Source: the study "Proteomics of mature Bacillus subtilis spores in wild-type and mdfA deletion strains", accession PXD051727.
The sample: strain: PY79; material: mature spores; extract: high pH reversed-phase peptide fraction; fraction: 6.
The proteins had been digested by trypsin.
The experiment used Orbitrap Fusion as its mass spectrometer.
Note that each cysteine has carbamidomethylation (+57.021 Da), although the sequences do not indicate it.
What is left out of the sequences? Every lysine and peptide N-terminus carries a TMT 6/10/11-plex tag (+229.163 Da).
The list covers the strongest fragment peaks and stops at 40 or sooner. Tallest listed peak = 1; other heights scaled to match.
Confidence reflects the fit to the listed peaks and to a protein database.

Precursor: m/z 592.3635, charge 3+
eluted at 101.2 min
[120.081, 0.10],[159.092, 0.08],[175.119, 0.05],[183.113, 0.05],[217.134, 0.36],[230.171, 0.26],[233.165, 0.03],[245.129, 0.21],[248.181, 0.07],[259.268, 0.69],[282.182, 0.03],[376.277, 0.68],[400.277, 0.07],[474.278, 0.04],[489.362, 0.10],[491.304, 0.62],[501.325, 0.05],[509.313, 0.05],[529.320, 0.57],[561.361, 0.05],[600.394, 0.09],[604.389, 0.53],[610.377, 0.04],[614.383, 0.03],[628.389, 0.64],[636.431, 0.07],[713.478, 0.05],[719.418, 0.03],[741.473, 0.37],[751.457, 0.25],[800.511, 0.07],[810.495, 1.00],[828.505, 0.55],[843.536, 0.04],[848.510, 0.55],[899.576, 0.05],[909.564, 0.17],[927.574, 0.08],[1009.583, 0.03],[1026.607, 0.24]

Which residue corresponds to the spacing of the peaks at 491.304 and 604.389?
Peak-to-peak difference 113.085; matches leucine or isoleucine (L/I), residue mass 113.084.

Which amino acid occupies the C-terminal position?
It is lysine (K).

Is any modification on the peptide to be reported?
Yes (deamidation on N11).

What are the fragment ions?
376.277 [y1], 491.304 [y2], 604.389 [y3], 751.457 [y4], 848.510 [y5], 400.277 [b2], 529.320 [b3], 628.389 [b4], 741.473 [b5], 828.505 [b6], 927.574 [b7], 474.278 [y2-17], 610.377 [b4-18], 810.495 [b6-18], 909.564 [b7-18], 501.325 [a3], 600.394 [a4], 713.478 [a5], 800.511 [a6], 899.576 [a7], 217.134 [int PF-28], 245.129 [int PF], 120.081 [immonium F], 230.171 [tag ion]

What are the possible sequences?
{"GLEVLSVPFLN(+0.98)K": "99%"}